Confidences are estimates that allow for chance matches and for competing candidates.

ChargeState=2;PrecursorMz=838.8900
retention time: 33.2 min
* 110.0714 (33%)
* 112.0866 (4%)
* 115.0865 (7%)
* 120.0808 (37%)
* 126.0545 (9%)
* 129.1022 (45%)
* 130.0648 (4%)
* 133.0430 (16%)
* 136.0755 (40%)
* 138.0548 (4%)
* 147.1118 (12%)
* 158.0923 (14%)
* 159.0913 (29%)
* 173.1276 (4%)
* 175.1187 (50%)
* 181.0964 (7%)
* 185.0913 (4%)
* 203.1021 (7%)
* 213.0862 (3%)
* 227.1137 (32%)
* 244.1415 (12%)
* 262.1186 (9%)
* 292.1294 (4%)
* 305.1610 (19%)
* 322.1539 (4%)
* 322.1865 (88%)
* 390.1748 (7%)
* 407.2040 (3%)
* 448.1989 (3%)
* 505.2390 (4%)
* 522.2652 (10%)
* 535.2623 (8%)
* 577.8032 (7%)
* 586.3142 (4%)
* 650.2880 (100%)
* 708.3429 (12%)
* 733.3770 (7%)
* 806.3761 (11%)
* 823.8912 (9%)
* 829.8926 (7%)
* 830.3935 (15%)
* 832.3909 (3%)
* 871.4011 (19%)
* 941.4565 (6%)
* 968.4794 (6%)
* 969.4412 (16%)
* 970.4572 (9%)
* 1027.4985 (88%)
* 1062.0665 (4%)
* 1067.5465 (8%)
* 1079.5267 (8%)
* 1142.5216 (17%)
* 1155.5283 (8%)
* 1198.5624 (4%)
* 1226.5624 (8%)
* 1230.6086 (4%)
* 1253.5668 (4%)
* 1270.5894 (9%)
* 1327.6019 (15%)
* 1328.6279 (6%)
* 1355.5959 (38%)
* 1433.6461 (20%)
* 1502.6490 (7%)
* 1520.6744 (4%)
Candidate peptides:
1. SRYQDGVYWAEFR (confidence 0.90)
Modified residues: none; Molecular formula: C77H105N21O22; Calculated mass: 1675.7743 Da; Mass error: -5.3 ppm; Matched intensity: 75%; Precursor neutral mass: 1675.765 Da; Order taken from the database: S1-R2, G6-V7
Identified fragments: 112.0866 (Imm-R-NH3), 120.0808 (Imm-F), 136.0755 (Imm-Y), 158.0923 (y(1)-NH3), 159.0913 (Imm-W), 175.1187 (y(1)), 227.1137 (b(2)-NH3), 244.1415 (b(2)), 292.1294 (internal-YQ), 305.1610 (y(2)-NH3), 322.1865 (y(2)), 390.1748 (b(3)-NH3), 407.2040 (b(3)), 505.2390 (y(4)-NH3), 522.2652 (y(4)), 535.2623 (b(4)), 650.2880 (b(5)), 708.3429 (y(5)), 806.3761 (b(7)), 829.8926 (parent-H2O++), 830.3935 (parent-H2O++ 13C), 871.4011 (y(6)), 969.4412 (b(8)), 1027.4985 (y(8)), 1142.5216 (y(9)), 1155.5283 (b(9)), 1198.5624 (a(10)), 1226.5624 (b(10)), 1253.5668 (y(10)-NH3), 1270.5894 (y(10)), 1327.6019 (a(11)), 1355.5959 (b(11)), 1433.6461 (y(11)), 1502.6490 (b(12))

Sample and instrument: The sample was sourced from Homo sapiens. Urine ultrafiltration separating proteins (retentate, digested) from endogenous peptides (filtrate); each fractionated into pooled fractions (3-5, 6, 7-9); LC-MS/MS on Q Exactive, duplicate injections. Experimental condition: material: urine; clinical group: healthy; extract: protein fraction (ultrafiltration retentate, digested); fraction: fraction 7-9; method: LC-MS/MS, Q Exactive. These are HCD spectra.